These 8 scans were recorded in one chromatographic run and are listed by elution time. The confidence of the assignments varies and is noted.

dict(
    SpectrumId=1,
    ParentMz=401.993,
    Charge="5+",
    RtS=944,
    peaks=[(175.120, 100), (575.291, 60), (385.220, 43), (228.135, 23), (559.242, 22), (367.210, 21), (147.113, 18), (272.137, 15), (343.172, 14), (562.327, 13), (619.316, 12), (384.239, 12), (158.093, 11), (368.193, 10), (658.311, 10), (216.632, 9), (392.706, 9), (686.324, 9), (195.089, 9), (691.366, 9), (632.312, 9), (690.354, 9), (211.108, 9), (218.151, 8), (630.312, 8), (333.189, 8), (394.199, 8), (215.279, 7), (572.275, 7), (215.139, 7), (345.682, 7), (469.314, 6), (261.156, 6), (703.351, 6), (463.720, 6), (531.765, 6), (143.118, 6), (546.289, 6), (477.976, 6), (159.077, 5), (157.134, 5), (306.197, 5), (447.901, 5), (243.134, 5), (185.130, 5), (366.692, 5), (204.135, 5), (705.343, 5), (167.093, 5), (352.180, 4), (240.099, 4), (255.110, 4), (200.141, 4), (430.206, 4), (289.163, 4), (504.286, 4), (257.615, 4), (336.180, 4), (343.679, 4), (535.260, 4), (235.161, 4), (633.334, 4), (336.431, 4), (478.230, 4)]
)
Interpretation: PGHDEEHK(+14.02)GGAGRHEHGGK
Assignment confidence: very low
Other candidates: PGHD(+14.02)EEHKGGAGRHEHGGK - very low; PGHDE(+14.02)EHKGGAGRHEHGGK - very low; PGHDEE(+14.02)HKGGAGRHEHGGK - very low
Fragment annotation for the first candidate: [(147.113, "y1"), (204.135, "y2"), (261.156, "y3"), (447.901, "y13^3"), (531.765, "y11^2"), (572.275, "y16^3")]

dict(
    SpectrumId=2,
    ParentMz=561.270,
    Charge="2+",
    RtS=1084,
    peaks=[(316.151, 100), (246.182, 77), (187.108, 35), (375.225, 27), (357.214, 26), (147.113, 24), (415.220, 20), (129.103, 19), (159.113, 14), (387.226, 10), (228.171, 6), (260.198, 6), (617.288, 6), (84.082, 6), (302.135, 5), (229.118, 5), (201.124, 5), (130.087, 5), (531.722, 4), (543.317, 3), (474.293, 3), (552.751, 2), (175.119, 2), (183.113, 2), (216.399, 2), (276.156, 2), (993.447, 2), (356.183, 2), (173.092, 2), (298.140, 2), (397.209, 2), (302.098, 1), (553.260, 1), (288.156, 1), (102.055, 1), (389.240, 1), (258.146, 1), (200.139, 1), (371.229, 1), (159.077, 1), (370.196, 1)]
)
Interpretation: KGDSSLEEQ(+0.98)K
Assignment confidence: moderate
Fragment annotation: [(84.082, "immonium K-17"), (102.055, "immonium E"), (129.103, "y1-18"), (130.087, "y1-17"), (147.113, "y1"), (258.146, "y2-18"), (276.156, "y2"), (552.751, "parent-17^2"), (993.447, "y9")]

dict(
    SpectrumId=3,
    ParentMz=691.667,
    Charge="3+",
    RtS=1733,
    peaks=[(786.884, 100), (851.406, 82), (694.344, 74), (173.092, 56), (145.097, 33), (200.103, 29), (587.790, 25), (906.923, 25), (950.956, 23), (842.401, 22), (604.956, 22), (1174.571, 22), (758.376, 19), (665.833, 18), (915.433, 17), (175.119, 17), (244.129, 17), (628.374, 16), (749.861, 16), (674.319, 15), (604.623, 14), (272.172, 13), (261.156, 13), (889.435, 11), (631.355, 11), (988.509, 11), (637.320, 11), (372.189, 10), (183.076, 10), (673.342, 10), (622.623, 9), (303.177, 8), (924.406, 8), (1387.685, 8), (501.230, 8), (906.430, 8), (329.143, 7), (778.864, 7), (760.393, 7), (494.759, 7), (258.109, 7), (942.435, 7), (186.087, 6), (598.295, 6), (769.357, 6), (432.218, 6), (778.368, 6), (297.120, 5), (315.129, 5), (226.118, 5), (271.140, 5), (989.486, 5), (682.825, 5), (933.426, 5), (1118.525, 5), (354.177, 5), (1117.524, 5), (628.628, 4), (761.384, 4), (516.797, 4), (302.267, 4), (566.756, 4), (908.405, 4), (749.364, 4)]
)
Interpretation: TAAQEGQGGVGEVEEGK(+14.02)EAGR
Assignment confidence: high
Calculated monoisotopic mass: 2071.9770 Da
Protein: Golgi to ER traffic protein 4 (Esi_0115_0033, D7FHY1)
Protein's organism: Ectocarpus siliculosus
Fragment annotation: [(145.097, "a2"), (173.092, "b2"), (175.119, "y1"), (186.087, "int(GQ)"), (200.103, "int(AQ)"), (226.118, "b3-18"), (244.129, "b3"), (258.109, "int(QE)"), (271.140, "int(AAQ)"), (297.120, "int(QEG-18)"), (303.177, "y3"), (315.129, "int(QEG)"), (329.143, "int(AQE)"), (354.177, "b4-18"), (372.189, "b4"), (432.218, "y4"), (494.759, "y9^2"), (501.230, "b5"), (587.790, "y11^2"), (631.355, "y6"), (637.320, "y12^2"), (665.833, "y13^2"), (694.344, "y14^2"), (749.364, "y15-18^2"), (749.861, "y15-17^2"), (758.376, "y15^2"), (760.393, "y7"), (778.368, "y16-17^2"), (778.864, "y16-17^2 iso1"), (786.884, "y16^2"), (842.401, "y17-18^2"), (851.406, "y17^2"), (889.435, "y8"), (906.430, "y18-18^2"), (906.923, "y18-17^2"), (915.433, "y18^2"), (942.435, "y19-17^2"), (950.956, "y19^2"), (988.509, "y9"), (1174.571, "y11"), (1387.685, "y14")]

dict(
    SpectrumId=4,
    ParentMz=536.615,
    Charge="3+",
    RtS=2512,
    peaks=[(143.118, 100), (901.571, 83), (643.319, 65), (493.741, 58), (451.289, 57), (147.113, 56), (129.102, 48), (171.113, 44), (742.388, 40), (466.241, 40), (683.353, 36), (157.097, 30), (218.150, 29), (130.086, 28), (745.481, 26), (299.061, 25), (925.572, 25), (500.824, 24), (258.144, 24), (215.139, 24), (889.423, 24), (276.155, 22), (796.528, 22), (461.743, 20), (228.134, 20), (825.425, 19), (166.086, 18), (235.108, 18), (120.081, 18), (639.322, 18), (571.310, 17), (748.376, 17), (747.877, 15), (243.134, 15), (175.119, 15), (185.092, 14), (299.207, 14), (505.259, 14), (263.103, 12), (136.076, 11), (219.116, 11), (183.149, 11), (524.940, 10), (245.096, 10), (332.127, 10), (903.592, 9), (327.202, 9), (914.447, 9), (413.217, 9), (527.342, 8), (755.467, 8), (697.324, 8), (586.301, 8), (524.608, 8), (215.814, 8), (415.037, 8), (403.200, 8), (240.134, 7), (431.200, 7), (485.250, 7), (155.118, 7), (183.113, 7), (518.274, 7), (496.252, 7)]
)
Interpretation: IEAH(+15.99)PIPENYRPR
Assignment confidence: low
Fragment annotation: [(136.076, "immonium Y"), (175.119, "y1"), (215.139, "a2"), (243.134, "b2"), (466.241, "y7^2"), (571.310, "y9^2"), (639.322, "y10-17^2"), (683.353, "y11^2"), (747.877, "y12^2"), (748.376, "y12^2 iso1"), (914.447, "y7-17")]

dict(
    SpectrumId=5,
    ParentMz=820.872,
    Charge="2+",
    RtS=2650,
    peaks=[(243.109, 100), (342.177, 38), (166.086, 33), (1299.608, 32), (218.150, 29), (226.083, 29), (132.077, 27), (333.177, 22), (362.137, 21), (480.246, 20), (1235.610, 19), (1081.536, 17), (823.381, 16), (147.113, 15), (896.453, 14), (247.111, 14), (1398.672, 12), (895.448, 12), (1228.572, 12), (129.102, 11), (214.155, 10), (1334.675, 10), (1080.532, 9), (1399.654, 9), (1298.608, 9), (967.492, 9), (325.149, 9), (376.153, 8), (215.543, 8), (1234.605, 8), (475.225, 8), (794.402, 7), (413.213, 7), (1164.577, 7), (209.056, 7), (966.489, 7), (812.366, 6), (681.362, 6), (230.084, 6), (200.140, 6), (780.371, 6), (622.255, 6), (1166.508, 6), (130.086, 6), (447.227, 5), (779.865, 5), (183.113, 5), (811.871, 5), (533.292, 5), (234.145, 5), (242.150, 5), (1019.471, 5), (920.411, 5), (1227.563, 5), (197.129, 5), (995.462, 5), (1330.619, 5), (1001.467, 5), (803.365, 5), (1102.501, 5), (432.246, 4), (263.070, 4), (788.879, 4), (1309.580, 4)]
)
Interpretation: QIEAGM(+15.99)ATPETFDSK
Assignment confidence: low
Fragment annotation: [(129.102, "y1-18"), (130.086, "y1-17"), (147.113, "y1"), (214.155, "a2"), (234.145, "y2"), (242.150, "b2"), (788.879, "parent-64^2"), (811.871, "parent-18^2"), (812.366, "parent-17^2"), (823.381, "y7"), (995.462, "y9")]

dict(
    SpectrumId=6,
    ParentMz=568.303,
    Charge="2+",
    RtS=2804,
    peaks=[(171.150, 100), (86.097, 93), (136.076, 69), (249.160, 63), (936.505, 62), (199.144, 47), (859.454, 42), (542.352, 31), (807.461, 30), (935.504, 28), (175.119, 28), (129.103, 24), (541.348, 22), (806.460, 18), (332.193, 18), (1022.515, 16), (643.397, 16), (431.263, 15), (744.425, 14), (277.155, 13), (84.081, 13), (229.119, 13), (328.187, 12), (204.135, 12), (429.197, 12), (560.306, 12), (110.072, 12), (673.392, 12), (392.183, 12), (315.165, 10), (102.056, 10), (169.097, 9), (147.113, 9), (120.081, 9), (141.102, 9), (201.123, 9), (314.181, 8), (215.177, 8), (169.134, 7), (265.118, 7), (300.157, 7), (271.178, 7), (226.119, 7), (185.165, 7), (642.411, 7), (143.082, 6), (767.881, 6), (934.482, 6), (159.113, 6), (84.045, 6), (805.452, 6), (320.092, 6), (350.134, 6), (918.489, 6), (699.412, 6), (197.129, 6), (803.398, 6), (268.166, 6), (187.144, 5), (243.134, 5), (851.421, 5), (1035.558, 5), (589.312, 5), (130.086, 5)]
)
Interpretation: IYN(+0.98)ALEVQGK
Assignment confidence: very high
Calculated monoisotopic mass: 1134.5921 Da
Protein: ATP synthase subunit beta, chloroplastic (atpB, D1J7B4)
Protein's organism: Ectocarpus siliculosus
Fragment annotation: [(84.045, "immonium E-18"), (84.081, "immonium K-17"), (86.097, "immonium L/I"), (102.056, "immonium E"), (129.103, "y1-18"), (130.086, "y1-17"), (136.076, "immonium Y"), (147.113, "y1"), (204.135, "y2"), (249.160, "a2"), (277.155, "b2"), (300.157, "int(N(+0.98)AL)"), (314.181, "y3-18"), (315.165, "y3-17"), (332.193, "y3"), (350.134, "int(YN(+0.98)A)"), (392.183, "b3"), (429.197, "int(N(+0.98)ALE)"), (431.263, "y4"), (560.306, "y5"), (673.392, "y6"), (744.425, "y7"), (859.454, "y8"), (1022.515, "y9")]

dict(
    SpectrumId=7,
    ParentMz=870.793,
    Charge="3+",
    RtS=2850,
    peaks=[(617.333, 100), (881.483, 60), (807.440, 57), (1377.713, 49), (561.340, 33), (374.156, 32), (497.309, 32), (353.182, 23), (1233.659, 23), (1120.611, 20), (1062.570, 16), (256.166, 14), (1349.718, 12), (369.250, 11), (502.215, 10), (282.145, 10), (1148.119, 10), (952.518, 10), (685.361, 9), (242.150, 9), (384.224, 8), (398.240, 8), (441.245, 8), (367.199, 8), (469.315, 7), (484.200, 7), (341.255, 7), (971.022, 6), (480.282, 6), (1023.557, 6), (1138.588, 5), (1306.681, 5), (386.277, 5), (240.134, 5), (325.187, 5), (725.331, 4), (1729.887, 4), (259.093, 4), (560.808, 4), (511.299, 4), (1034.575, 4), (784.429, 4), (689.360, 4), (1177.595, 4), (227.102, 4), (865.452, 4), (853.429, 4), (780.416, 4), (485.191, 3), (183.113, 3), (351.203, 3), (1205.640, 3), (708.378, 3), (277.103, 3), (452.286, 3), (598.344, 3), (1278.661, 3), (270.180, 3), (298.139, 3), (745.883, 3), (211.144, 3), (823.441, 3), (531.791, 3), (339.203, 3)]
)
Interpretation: VTDPASVGRPSAPAAP(+15.99)PAAPVSSPAAPR
Assignment confidence: low
Fragment annotation: [(183.113, "b2-18"), (240.134, "int(APA)"), (282.145, "int(AP(+15.99)P)"), (298.139, "b3-18"), (339.203, "int(AAPV)"), (353.182, "int(PSAP)"), (441.245, "y9^2"), (511.299, "y5"), (560.808, "y12^2"), (617.333, "y13^2"), (685.361, "y7"), (689.360, "b15^2"), (745.883, "b16^2"), (784.429, "y8"), (865.452, "b19^2"), (881.483, "y9"), (952.518, "y10"), (971.022, "y21^2"), (1023.557, "y11"), (1120.611, "y12"), (1138.588, "b12"), (1148.119, "y25^2"), (1233.659, "y13"), (1306.681, "b14"), (1349.718, "a15"), (1377.713, "b15"), (1729.887, "b19")]

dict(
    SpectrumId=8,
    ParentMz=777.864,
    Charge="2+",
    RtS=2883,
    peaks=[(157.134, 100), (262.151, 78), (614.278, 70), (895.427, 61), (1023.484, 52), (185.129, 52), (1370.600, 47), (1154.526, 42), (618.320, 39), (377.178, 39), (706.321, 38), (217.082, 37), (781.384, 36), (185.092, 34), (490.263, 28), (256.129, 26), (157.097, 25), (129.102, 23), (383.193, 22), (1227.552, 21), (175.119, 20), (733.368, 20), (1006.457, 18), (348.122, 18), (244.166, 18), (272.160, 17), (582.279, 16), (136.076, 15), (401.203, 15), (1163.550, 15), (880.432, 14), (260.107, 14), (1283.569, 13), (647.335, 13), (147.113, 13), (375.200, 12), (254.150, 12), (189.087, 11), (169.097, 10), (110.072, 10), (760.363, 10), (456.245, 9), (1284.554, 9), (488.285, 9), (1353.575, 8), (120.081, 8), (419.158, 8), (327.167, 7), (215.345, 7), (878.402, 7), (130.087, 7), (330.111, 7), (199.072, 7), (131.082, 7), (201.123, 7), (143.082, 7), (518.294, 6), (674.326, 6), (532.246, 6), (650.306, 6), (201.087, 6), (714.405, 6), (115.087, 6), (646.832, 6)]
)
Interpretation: AISEMQNYQIDSR
Assignment confidence: very high
Calculated monoisotopic mass: 1553.7144 Da
Protein: RRM domain-containing protein (Esi_0283_0009, D8LK87)
Protein's organism: Ectocarpus siliculosus
Fragment annotation: [(136.076, "immonium Y"), (157.134, "a2"), (175.119, "y1"), (185.129, "b2"), (189.087, "int(SE-28)"), (199.072, "int(SE-18)"), (201.123, "int(IS)"), (217.082, "int(SE)"), (244.166, "a3"), (254.150, "b3-18"), (260.107, "int(MQ)"), (262.151, "y2"), (272.160, "b3"), (330.111, "int(SEM-18)"), (348.122, "int(SEM)"), (377.178, "y3"), (383.193, "b4-18"), (401.203, "b4"), (490.263, "y4"), (532.246, "b5"), (618.320, "y5"), (781.384, "y6"), (878.402, "y7-17"), (895.427, "y7"), (1006.457, "y8-17"), (1023.484, "y8"), (1154.526, "y9"), (1283.569, "y10"), (1353.575, "y11-17"), (1370.600, "y11")]

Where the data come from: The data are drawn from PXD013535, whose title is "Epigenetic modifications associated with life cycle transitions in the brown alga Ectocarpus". Source species: Ectocarpus siliculosus. Conditions of this sample: strain: Ec32; material: histones from isolated nuclei; extract: acid-extracted histones, SDS-PAGE gel band, protease digest. The peptides come from proteins digested with trypsin. Spectra were acquired by HCD fragmentation; the instrument was Q Exactive HF-X.